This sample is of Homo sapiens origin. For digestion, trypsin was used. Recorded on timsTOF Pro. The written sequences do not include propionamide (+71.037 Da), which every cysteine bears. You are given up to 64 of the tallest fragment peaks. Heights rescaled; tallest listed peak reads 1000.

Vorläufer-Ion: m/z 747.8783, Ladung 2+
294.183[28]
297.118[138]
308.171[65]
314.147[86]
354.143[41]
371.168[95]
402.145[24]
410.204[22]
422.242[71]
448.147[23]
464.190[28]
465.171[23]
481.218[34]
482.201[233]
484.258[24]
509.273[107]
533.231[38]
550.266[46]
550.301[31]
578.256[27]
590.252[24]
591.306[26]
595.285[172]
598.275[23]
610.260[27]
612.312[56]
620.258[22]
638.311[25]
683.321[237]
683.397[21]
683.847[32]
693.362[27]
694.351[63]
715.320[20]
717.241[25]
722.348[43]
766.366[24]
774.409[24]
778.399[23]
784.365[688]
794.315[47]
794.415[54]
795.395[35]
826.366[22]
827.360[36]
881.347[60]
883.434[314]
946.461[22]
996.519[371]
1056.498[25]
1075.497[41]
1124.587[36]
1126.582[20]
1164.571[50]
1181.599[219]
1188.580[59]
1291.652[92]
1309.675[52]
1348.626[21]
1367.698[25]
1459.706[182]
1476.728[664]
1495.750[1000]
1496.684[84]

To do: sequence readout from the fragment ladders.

Precursor at m/z 747.8783 and 2+, hence neutral mass 1493.742 Da.

Reading the y ions from the C-terminus, with water plus a proton (19.018) as the start:
y2 294.183: +275.165 = a mass that would fit F + K
y? 422.242: +128.059 = a mass that would fit Q, or A + G
y? 509.273: +87.031 = S
y? 683.321: +174.048 = C(+71.04)
y? 784.365: +101.044 = T
y? 883.434: +99.069 = V
y? 996.519: +113.085 = L/I
y? 1124.587: +128.068 = Q
y? 1181.599: +57.012 = G
y? 1309.675: +128.076 = Q
From the last y ion to the intact peptide (MH+): 185.07 = a mass that would fit A + N, or G + Q

b-ion series, N-terminus onward, starting at 1.007 (a proton):
b? 314.147: +313.140 = a gap that this step does not resolve
b? 371.168: +57.021 = G
b? 612.312: +241.144 = a mass that would fit L/I + Q
b? 1348.626: +736.314 = a gap that this step does not resolve
Spacing between the final b ion and MH+ minus water: 128.11 = K

Joining the ladders at b 1348.626 and y 294.183: 147.05 = F

So far the sequence reads <185.07>QGQLVTCS<128.059>FK, with masses in place of the unread parts. L = Leu or Ile.

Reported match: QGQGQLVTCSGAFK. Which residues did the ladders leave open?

QG weighs 185.080, for the gap of 185.07.
GA weighs 128.059, for the gap of 128.059.
Calculated mass 1493.730 Da; observed 1493.742 Da.

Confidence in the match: 99%
Ions assigned: 294.18 is y2, 422.24 is y4, 509.27 is y5, 683.32 is y6, 784.37 is y7, 883.43 is y8, 996.52 is y9, 1124.59 is y10, 1181.60 is y11, 591.31 is y11++, 1309.68 is y12, 683.85 is y13++, 314.15 is b3, 371.17 is b4, 612.31 is b6, 1348.63 is b13, 766.37 is y7-H2O, 1164.57 is y11-NH3, 1291.65 is y12-H2O, 297.12 is b3-NH3, 354.14 is b4-NH3, 481.22 is b5-H2O, 482.20 is b5-NH3, 595.29 is b6-NH3, 693.36 is b7-H2O, 694.35 is b7-NH3, 794.42 is b8-H2O, 795.40 is b8-NH3, 1056.50 is b10-NH3